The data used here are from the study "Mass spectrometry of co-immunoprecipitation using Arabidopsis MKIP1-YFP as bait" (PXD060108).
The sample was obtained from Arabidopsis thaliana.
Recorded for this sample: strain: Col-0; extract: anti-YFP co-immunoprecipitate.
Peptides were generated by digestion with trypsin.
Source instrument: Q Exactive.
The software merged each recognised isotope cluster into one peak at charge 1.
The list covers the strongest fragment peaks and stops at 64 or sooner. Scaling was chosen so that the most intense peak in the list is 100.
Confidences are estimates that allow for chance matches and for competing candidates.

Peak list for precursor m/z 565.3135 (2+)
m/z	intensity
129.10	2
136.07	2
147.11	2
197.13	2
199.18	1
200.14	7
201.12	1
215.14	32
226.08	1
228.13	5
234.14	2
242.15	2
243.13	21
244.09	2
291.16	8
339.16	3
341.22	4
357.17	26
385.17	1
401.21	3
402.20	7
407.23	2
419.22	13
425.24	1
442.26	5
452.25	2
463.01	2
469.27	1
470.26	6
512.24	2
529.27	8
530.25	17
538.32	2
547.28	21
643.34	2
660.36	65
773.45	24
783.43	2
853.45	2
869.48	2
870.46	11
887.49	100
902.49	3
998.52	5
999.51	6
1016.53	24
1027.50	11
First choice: LENLLQQGSK 99%
Formula: C48H84N14O17; Theoretical neutral mass: 1128.6139 Da; Intensity explained: 93%; Observed mass: 1128.612 Da
Ion assignments: y1+ at 147.11; y2+ at 234.14; y3+ at 291.16; y4+ at 419.22; y5+ at 547.28; y6+ at 660.36; y7+ at 773.45; y8+ at 887.49; y9+ at 1016.53; b2+ at 243.13; b3+ at 357.17; b4+ at 470.26; y1-H2O+ at 129.10; y4-H2O+ at 401.21; y4-NH3+ at 402.20; y5-H2O+ at 529.27; y5-NH3+ at 530.25; y6-NH3+ at 643.34; y8-H2O+ at 869.48; y8-NH3+ at 870.46; y9-H2O+ at 998.52; y9-NH3+ at 999.51; b3-H2O+ at 339.16; b4-H2O+ at 452.25; a2+ at 215.14; a4+ at 442.26; int(NL-CO) at 200.14; int(EN-H2O) at 226.08; int(NL) at 228.13; int(LQ) at 242.15; int(EN) at 244.09; int(NLL) at 341.22; int(NLLQ) at 469.27